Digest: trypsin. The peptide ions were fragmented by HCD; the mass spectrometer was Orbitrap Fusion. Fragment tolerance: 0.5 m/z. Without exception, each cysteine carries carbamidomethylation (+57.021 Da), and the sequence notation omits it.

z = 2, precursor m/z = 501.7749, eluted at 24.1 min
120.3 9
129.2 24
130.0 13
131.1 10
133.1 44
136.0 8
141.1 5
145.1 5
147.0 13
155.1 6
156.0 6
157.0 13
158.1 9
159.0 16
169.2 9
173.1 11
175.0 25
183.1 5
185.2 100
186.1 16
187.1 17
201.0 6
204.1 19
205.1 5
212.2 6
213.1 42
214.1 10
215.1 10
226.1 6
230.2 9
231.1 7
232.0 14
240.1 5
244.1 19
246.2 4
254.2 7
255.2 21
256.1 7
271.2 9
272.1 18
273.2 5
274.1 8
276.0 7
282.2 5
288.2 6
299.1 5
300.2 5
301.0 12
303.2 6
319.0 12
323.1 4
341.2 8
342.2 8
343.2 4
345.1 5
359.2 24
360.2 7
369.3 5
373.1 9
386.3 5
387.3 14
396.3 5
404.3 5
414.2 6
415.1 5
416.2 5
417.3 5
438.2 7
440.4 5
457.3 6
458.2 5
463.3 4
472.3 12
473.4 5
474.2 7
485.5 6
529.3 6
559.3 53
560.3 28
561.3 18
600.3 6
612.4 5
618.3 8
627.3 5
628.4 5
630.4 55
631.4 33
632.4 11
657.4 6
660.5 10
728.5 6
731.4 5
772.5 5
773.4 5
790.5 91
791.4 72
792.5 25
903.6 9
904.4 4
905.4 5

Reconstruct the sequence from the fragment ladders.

The precursor is at m/z 501.7749, its charge is 2+, and its neutral mass is 1001.535 Da.

y fragments, read from the C-terminus, starting with one water and one proton (19.018):
y1 175.0: +156.0 = R
y2 272.1: +97.1 = P
y3 359.2: +87.1 = S
y4 472.3: +113.1 = L/I
y5 559.3: +87.0 = S
y6 630.4: +71.1 = A
y7 790.5: +160.1 = C(+57.02)
y8 903.6: +113.1 = L/I
Last y ion to whole peptide (MH+): 98.9 = V

Reading the b ions from the N-terminus, with a proton (1.007) as the start:
b2 213.1: +212.1 = possibly D + P, or L/I + V (order not shown)
b3 373.1: +160.0 = C(+57.02)
b(n) 731.4: +358.3 = a gap (residues unknown)
Last b ion to whole peptide (MH+, less water): 253.1 = possibly P + R (order not shown)

The peptide comes out as VLCASLSPR, calculated mass 1001.533 Da. The masses do not tell L from I, so that choice is not read from the ladders.

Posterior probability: 0.99
Marked peaks: 185.2: a2, 790.5: y7, 630.4: y6, 559.3: y5, 213.1: b2, 175.0: y1, 359.2: y3, 255.2: y2-NH3, 272.1: y2, 157.0: y1-H2O, 472.3: y4, 903.6: y8, 373.1: b3, 342.2: y3-NH3, 341.2: y3-H2O, 360.2: y3 iso1, 254.2: y2-H2O, 612.4: y6-H2O, 473.4: y4 iso1, 345.1: a3, 731.4: b7, 904.4: y8 iso1